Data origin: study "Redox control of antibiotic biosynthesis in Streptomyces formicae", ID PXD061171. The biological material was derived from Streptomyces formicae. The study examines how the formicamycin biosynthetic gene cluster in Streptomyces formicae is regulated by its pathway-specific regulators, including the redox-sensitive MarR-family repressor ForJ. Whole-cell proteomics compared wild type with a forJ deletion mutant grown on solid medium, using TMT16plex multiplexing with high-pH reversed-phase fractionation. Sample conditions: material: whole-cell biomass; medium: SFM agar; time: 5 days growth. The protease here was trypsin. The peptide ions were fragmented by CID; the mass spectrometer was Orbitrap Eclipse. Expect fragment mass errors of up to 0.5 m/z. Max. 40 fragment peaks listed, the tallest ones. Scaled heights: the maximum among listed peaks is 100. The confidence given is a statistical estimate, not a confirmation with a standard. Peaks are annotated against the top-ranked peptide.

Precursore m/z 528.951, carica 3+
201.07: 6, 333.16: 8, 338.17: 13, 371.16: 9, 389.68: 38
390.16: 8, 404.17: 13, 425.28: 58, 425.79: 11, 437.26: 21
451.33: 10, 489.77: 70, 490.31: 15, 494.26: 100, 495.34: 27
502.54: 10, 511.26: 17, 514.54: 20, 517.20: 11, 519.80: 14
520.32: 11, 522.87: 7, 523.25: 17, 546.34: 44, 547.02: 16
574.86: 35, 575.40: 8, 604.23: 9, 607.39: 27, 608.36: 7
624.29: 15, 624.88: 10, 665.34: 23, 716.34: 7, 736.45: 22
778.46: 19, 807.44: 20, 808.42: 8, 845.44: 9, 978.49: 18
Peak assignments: y2 at 338.17 | y3 at 437.26 | y4 at 494.26 | y5 at 607.39 | y6 at 736.45 | y7 at 807.44 | y7^2 at 404.17 | b3 at 665.34 | b4 at 778.46 | b4^2 at 389.68 | b5^2 at 425.28 | b6 at 978.49 | b6^2 at 489.77 | b7^2 at 546.34 | b8^2 at 574.86 | b9^2 at 624.29 | prec-H2O^3 at 523.25 | y4 13C at 495.34 | y5 13C at 608.36 | y7 13C at 808.42
Suggested sequence: (+304.21)-EC(+57.02)ALAEIGVYR
Estimated confidence: 99%
Modifications: a TMTpro tag on the N-terminus and carbamidomethylation on C2
Theoretical neutral mass: 1583.8302 Da
Bond coverage: 7 of 10
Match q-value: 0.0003
Source protein: Ferritin-like domain-containing protein (KY5_1501c, A0A291Q489)
Location: 186-196
Taxon: Streptomyces formicae
Measured neutral mass: 1583.831 Da